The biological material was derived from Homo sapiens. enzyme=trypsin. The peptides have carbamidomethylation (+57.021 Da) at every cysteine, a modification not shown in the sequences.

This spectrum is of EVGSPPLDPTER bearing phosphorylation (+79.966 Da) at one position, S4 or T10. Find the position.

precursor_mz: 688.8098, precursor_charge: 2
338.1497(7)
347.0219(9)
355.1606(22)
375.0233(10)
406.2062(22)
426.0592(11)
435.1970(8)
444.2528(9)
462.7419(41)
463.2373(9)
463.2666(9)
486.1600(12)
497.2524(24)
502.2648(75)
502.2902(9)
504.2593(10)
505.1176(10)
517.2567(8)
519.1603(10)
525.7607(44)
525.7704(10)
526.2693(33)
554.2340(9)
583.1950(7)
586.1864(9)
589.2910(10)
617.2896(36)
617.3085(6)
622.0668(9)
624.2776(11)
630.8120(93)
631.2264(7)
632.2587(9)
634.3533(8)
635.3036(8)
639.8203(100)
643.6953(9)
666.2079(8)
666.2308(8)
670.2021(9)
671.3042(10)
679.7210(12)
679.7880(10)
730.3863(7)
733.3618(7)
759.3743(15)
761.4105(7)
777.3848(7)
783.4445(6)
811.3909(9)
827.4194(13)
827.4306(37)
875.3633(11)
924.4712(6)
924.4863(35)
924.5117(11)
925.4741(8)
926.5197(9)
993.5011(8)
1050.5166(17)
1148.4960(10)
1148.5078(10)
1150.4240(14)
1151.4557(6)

Modified at S4: EVGS[+79.9663]PPLDPTER. Ion(s) y8^2+ at 462.7419, y4 at 502.2648 and y7 at 827.4306: match for S4, no match for T10.

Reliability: 0.99
Matched peaks:
b4-H3PO4 355.16
y8^2+ 462.74
y9-H3PO4^2+ 497.25
y4 502.26
y10-H3PO4^2+ 525.76
y5 617.29
y11^2+ 624.28
precursor-H3PO4^2+ 639.82
y6 730.39
b8-H3PO4 777.38
y7 827.43
b8 875.36
y8 924.47
y9-H3PO4 993.50
y10-H3PO4 1050.52
y10 1148.50